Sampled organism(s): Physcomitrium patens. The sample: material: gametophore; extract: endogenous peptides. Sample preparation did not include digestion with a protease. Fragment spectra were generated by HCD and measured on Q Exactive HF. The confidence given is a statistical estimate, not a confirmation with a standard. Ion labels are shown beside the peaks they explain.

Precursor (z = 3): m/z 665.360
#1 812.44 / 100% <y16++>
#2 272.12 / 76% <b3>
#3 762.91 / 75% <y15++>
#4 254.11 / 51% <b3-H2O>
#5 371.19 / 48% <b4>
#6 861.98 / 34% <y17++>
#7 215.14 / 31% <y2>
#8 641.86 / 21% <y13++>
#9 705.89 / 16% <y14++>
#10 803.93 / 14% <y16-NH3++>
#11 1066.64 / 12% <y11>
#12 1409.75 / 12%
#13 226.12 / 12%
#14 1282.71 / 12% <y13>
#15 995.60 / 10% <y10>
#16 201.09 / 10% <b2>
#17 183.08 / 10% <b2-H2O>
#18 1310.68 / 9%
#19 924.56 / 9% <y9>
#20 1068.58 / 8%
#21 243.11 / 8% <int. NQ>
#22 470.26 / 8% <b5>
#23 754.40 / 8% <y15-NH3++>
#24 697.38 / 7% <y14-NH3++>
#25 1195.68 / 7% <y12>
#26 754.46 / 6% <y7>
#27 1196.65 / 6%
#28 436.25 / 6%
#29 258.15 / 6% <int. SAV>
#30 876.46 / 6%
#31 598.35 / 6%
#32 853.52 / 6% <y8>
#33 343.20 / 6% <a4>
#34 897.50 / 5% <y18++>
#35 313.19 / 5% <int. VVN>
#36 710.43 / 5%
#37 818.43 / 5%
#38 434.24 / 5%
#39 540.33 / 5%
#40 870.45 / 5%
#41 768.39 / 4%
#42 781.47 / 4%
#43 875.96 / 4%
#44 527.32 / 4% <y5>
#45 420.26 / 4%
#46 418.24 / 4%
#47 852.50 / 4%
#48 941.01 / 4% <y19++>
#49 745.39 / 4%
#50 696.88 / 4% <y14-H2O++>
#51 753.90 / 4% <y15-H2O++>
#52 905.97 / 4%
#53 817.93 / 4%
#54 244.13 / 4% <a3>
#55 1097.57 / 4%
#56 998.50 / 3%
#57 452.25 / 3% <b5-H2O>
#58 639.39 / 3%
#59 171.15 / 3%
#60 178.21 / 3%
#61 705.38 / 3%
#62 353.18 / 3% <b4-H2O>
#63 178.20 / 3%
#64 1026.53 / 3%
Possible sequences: {"[+42.0106]-ASAVVNQSEAAAVRAPSKPV": "99%"}
PTMs: acetylation on the N-terminus
Molecular formula: C85H144N26O29
Matched intensity: 81%
Bond coverage: 15 of 19
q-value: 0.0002
Residues whose order the peaks leave open: R14-A15, P16-K18, P19-V20